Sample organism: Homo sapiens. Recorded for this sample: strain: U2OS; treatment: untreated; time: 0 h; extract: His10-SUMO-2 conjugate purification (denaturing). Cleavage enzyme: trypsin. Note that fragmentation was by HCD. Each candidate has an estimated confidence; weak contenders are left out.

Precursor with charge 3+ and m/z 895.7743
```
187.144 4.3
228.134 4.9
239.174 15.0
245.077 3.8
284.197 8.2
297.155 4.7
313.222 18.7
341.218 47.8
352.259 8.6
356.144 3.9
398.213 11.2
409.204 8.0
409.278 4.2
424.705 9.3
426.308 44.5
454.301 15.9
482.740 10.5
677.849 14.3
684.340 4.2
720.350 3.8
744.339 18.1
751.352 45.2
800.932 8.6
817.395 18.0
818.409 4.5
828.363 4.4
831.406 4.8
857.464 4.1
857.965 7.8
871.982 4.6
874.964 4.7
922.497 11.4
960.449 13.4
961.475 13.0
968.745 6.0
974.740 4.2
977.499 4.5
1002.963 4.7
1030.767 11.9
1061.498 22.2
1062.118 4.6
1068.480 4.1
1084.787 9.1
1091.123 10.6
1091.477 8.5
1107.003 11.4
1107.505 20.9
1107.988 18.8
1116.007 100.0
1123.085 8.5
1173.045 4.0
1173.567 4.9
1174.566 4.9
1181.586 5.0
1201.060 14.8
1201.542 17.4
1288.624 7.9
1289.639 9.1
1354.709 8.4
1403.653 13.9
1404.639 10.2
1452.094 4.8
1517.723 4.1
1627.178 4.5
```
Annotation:
b3	284.197
a4	313.222
b4	341.218
internal-PEE	356.144
y3	398.213
a5	426.308
b5	454.301
y6	684.340
y7	831.406
y8	960.449
y17++	1002.963
y9	1061.498
y19-H2O++	1107.003
y19-H2O++ iso1	1107.505
y19++	1116.007
y21++	1201.060
y11	1288.624
y12	1403.653
Top hit: GLLGLPEEETELDNLTEFNTAHNK at M+1 0.90
Formula: C116H182N30O43
Explained intensity: 48%
Bond coverage: 11 of 23
Protein: Nuclear inhibitor of protein phosphatase 1 (PPP1R8, Q12972)
Protein's organism: Homo sapiens
Observed mass: 2684.301 Da (M+1 peak)
Order not shown by the fragments: G1-L3, P6-E7, E8-L12, N14-L15, N19-A21, H22-K24